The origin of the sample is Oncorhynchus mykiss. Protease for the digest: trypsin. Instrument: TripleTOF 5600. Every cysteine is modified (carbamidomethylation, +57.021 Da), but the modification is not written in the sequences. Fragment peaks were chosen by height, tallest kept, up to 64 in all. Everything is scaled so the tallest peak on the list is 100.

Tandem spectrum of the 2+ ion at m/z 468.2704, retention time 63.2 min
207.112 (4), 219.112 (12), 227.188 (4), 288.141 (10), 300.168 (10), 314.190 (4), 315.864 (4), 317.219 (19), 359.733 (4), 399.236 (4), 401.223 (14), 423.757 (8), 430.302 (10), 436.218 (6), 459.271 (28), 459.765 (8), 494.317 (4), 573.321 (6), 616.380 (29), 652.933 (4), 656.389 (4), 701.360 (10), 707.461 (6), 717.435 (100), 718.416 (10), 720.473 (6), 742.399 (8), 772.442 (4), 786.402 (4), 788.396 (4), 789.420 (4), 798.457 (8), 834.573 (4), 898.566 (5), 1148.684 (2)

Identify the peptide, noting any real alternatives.
1. AFTWLVAK (confidence 99%)

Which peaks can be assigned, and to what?
  219.112 b2
  300.168 WL internal
  317.219 y3
  399.236 WLV internal
  430.302 y4
  459.271 prec-H2O^2
  459.765 prec-NH3^2
  616.380 y5
  717.435 y6
  789.420 b7

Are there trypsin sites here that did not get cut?
The peptide contains none.